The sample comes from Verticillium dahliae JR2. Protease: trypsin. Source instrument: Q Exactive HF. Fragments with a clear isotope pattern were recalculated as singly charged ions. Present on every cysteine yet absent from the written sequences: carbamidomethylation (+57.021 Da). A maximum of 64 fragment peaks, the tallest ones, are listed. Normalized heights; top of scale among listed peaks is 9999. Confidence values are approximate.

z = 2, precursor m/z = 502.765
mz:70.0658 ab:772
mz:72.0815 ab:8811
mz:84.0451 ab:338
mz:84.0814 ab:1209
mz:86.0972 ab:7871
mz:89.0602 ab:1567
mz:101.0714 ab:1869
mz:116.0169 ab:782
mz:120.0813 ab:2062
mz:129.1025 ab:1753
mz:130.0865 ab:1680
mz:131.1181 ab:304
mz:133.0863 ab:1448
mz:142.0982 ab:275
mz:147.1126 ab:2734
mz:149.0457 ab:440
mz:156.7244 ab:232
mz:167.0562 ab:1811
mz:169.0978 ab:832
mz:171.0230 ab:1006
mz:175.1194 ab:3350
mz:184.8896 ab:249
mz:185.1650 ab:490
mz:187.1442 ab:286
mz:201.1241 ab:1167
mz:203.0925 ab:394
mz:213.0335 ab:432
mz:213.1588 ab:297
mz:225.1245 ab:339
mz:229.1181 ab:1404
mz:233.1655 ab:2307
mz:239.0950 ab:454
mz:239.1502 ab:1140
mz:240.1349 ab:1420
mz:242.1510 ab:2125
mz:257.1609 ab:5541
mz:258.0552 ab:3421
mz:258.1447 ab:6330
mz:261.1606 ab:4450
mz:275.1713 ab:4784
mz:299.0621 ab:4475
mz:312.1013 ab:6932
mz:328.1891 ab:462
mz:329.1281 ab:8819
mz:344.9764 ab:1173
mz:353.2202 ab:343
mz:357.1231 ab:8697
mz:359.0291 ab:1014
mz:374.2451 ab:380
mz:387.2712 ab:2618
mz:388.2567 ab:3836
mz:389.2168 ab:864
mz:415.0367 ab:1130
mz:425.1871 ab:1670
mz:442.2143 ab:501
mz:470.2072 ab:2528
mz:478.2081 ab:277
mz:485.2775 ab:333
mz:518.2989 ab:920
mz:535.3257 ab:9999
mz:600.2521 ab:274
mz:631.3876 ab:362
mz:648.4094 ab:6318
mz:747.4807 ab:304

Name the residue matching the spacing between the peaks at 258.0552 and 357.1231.
The gap equals 99.0679 and corresponds to valine (V), which has a residue mass of 99.0684.

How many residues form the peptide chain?
8 amino acid residues.

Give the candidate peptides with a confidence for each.
- CN[Ammonia-loss]VLFIQK (fairly confident, 90%)

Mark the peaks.
147.11 is y1, 275.17 is y2, 388.26 is y3, 535.33 is y4, 648.41 is y5, 747.48 is y6, 374.25 is y6^2, 258.06 is b2, 357.12 is b3, 470.21 is b4, 129.10 is y1-18, 130.09 is y1-17, 257.16 is y2-18, 258.14 is y2-17, 518.30 is y4-17, 631.39 is y5-17, 600.25 is b5-17, 329.13 is a3, 442.21 is a4, 185.17 is internal VL-28, 213.16 is internal VL, 233.17 is internal LF-28, 242.15 is internal IQ, 261.16 is internal LF, 389.22 is internal FIQ, 72.08 is immonium V, 84.05 is immonium Q-17, 84.08 is immonium K-17, 86.10 is immonium L/I, 101.07 is immonium Q, 120.08 is immonium F

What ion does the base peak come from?
Ion y4 is the peak at m/z 535.3257: the last 4 residues (FIQK), charge 1+.